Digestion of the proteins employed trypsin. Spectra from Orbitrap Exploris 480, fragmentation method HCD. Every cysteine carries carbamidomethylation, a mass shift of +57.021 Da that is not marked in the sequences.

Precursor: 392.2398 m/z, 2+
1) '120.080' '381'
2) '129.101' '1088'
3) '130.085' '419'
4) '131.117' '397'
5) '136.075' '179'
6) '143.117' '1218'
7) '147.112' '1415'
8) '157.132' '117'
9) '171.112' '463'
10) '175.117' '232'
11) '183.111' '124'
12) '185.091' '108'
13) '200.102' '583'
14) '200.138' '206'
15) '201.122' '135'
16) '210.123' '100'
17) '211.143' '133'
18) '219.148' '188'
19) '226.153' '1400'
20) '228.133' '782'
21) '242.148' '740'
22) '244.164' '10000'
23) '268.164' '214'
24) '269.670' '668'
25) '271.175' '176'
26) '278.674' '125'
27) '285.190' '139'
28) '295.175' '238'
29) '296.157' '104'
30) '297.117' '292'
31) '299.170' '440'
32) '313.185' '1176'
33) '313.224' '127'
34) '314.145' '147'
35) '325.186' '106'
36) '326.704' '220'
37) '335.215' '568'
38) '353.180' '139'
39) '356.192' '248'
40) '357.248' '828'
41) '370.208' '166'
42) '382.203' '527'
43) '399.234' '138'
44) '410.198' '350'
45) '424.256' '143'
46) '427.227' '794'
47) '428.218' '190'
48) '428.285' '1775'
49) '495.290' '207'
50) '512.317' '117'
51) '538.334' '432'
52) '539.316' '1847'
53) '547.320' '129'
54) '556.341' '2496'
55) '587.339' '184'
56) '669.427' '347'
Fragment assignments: y1 at 147.112, y2 at 244.164, y3 at 357.248, y4 at 428.285, y5 at 556.341, y5(2+) at 278.674, y6 at 669.427, y6(2+) at 335.215, b3 at 228.133, b4 at 356.192, b5 at 427.227, y1-H2O at 129.101, y1-NH3 at 130.085, y2-H2O at 226.153, y5-NH3 at 539.316, y6-NH3(2+) at 326.704, b3-H2O at 210.123, b5-NH3 at 410.198, a3 at 200.138, a5 at 399.234, int GL-CO at 143.117, int GL at 171.112, int QA at 200.102, int IP at 211.143, int LQ at 242.148, int GLQ at 299.170, int LQA at 313.185, int GLQA at 370.208
Candidate: GGLQAIPK 50%; or GGLQALPK 50%
The sequence fits with Ile and with Leu.
Measured neutral mass: 782.465 Da